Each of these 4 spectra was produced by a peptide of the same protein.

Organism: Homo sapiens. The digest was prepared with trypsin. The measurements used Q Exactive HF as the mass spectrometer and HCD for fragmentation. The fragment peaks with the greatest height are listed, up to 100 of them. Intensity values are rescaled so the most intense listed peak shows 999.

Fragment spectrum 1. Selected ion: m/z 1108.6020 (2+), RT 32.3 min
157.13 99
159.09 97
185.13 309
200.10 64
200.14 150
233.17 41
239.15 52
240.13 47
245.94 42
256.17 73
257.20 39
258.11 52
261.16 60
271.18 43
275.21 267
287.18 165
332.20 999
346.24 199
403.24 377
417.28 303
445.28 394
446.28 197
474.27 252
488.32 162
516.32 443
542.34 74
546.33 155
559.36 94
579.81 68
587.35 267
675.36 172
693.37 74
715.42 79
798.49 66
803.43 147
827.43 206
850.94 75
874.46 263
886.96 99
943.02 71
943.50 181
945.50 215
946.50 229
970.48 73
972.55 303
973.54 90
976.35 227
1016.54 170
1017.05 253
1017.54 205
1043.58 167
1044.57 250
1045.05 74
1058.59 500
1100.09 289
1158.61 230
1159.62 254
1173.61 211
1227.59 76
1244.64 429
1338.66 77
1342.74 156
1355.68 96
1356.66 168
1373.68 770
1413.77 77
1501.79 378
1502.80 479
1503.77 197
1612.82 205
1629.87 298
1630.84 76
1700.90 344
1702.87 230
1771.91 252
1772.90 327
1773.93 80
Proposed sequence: AIFLAAQKEADLAAQEEAAKK (99%)
Peak labels:
- 332.20: b3
- 1373.68: y13
- 1058.59: y10
- 1502.80: y14 M+1
- 516.32: b5
- 1244.64: y12
- 445.28: b4
- 1501.79: y14
- 403.24: int(FLAA)
- 1700.90: y16
- 185.13: b2
- 417.28: y4
- 972.55: b9
- 1100.09: parent-17^2
- 275.21: y2
- 587.35: b6
- 874.46: y8
- 1159.62: b11 M+1
- 1771.91: y17
- 1158.61: b11
- 946.50: y9 M+1
- 945.50: y9
- 1173.61: y11
- 827.43: b16-17^2
- 1612.82: y15-17
- 346.24: y3
- 675.36: y6
- 1016.54: y19^2
- 1356.66: y13-17
- 1043.58: b10
- 488.32: a5
- 1342.74: b13
- 546.33: y5
- 200.14: int(AK)
- 803.43: y7
- 157.13: a2
- 1355.68: y13-18
- 559.36: a6
- 715.42: b7
- 1413.77: b14
- 850.94: y16^2
- 256.17: int(LAA)
- 579.81: b11^2
- 200.10: int(AQ)
- 261.16: int(IF)
- 258.11: int(QE)
- 271.18: int(AAK)
- 233.17: int(IF-28)
- 257.20: y2-18

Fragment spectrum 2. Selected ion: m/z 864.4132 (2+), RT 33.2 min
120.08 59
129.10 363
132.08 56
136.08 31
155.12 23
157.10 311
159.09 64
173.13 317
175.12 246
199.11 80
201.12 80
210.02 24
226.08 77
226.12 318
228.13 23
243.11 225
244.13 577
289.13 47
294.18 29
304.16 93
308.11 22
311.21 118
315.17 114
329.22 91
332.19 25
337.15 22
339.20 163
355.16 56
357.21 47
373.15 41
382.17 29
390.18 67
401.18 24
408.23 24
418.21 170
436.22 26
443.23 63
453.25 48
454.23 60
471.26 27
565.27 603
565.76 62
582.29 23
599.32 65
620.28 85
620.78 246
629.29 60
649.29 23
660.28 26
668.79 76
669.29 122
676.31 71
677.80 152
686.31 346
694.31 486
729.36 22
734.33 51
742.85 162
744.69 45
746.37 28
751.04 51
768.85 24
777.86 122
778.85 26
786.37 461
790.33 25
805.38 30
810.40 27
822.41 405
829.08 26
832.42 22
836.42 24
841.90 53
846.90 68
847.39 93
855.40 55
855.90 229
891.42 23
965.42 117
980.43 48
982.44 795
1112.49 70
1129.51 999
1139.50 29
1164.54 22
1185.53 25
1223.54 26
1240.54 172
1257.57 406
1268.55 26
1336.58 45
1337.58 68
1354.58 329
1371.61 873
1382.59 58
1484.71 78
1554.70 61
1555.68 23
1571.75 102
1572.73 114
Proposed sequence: GVSINQFC(cam)KEFNER (99%)
Peak labels:
- 1129.51: y8
- 1371.61: y10
- 982.44: y7
- 565.27: y4
- 244.13: b3
- 694.31: y5
- 786.37: y12^2
- 1257.57: y9
- 822.41: y6
- 129.10: a2
- 686.31: y10^2
- 1354.58: y10-17
- 226.12: b3-18
- 173.13: int(SI-28)
- 157.10: b2
- 175.12: y1
- 620.78: y9-17^2
- 855.90: parent-17^2
- 243.11: int(NQ)
- 1240.54: y9-17
- 418.21: y3
- 339.20: b4-18
- 742.85: y11^2
- 677.80: y10-17^2
- 777.86: y12-17^2
- 965.42: y7-17
- 315.17: int(SIN)
- 304.16: y2
- 329.22: a4
- 620.28: y9-18^2
- 201.12: int(SI)
- 676.31: y5-18
- 1112.49: y8-17
- 390.18: int(NQF)
- 599.32: b6
- 443.23: int(SINQ)
- 1554.70: y12-17
- 629.29: y9^2
- 454.23: b5-17
- 120.08: imm(F)
- 855.40: parent-18^2
- 734.33: y11-17^2
- 453.25: b5-18
- 289.13: int(C(cam)K)
- 357.21: b4
- 805.38: y6-17
- 471.26: b5
- 401.18: y3-17
- 768.85: b13-17^2
- 228.13: int(IN)
- 308.11: int(FC(cam))
- 729.36: b7-17

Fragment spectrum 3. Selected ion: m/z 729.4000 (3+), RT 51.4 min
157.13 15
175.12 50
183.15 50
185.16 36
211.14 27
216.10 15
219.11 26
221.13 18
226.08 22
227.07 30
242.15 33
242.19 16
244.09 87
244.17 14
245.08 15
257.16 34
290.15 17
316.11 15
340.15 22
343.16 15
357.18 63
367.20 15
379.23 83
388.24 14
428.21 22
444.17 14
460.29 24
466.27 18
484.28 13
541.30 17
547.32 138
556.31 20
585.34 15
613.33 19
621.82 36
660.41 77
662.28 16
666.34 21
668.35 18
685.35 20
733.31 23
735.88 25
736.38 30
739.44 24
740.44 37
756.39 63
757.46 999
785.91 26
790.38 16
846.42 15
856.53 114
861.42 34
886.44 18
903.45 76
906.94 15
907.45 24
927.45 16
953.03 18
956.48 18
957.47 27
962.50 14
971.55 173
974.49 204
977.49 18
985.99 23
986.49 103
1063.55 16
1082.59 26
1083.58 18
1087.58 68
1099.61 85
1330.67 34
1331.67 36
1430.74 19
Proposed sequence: IKAQDEAFALQDVPLSSVVR (99%)
Peak labels:
- 757.46: y7
- 974.49: b9
- 971.55: y9
- 547.32: y5
- 856.53: y8
- 244.09: int(QD)
- 1099.61: y10
- 379.23: y7^2
- 660.41: y6
- 903.45: b8
- 1087.58: b10
- 357.18: int(LQD)
- 756.39: b7
- 175.12: y1
- 183.15: int(PL-28)
- 1331.67: b12 M+1
- 1330.67: b12
- 257.16: y2-17
- 242.15: int(LQ)
- 227.07: int(DE-18)
- 211.14: int(PL)
- 957.47: b9-17
- 219.11: int(AF)
- 1082.59: y10-17
- 460.29: y4
- 739.44: y7-18
- 428.21: int(ALQD)
- 685.35: b6
- 556.31: b5
- 956.48: b9-18
- 541.30: y10-18^2
- 290.15: int(AFA)
- 242.19: b2
- 343.16: int(QDV)
- 316.11: int(DEA)
- 245.08: int(DE)
- 216.10: int(QD-28)
- 444.17: int(AQDE)
- 484.28: int(PLSSV)

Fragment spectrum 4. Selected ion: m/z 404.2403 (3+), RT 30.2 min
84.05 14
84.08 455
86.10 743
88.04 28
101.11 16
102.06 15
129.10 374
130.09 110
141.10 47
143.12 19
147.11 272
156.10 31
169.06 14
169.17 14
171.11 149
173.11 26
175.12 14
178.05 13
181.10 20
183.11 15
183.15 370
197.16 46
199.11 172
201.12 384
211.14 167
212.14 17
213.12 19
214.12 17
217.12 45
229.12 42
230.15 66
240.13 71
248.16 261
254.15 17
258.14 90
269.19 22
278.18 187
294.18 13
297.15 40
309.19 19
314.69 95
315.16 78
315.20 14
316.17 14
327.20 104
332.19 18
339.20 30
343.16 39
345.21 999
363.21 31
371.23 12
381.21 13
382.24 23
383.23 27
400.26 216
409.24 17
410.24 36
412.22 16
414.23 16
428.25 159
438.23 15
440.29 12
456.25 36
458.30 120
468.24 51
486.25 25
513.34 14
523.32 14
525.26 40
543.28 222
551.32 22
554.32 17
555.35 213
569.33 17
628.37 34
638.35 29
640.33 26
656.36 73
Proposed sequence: DIKEGIPLPTK (99%)
Peak labels:
- 345.21: y3
- 86.10: imm(L/I)
- 84.08: imm(K-17)
- 201.12: a2
- 129.10: y1-18
- 183.15: int(IP-28)
- 147.11: y1
- 248.16: y2
- 543.28: b5
- 555.35: y5
- 278.18: y5^2
- 199.11: int(PT)
- 211.14: int(IP)
- 428.25: int(IKEG)
- 171.11: int(GI)
- 458.30: y4
- 130.09: y1-17
- 327.20: y3-18
- 258.14: int(KE)
- 656.36: b6
- 240.13: int(KE-18)
- 230.15: y2-18
- 468.24: b4-18
- 229.12: b2
- 525.26: b5-18
- 628.37: a6
- 339.20: b3-18
- 638.35: b6-18
- 88.04: a1
- 173.11: y3^2
- 486.25: b4
- 181.10: int(PT-18)
- 143.12: int(GI-28)
- 409.24: int(PLPT)
- 101.11: imm(K)
- 102.06: imm(E)
- 84.05: imm(E-18)
- 440.29: y4-18
- 371.23: int(IKE)

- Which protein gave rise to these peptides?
  Large ribosomal subunit protein uL11m (MRPL11, Q9Y3B7).

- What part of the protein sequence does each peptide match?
  GVSINQFCKEFNER (43-56), DIKEGIPLPTK (59-69), IKAQDEAFALQDVPLSSVVR (123-142), AIFLAAQKEADLAAQEEAAKK (172-192).

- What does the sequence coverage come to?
  The protein has 192 residues and they cover 66 of them (34%).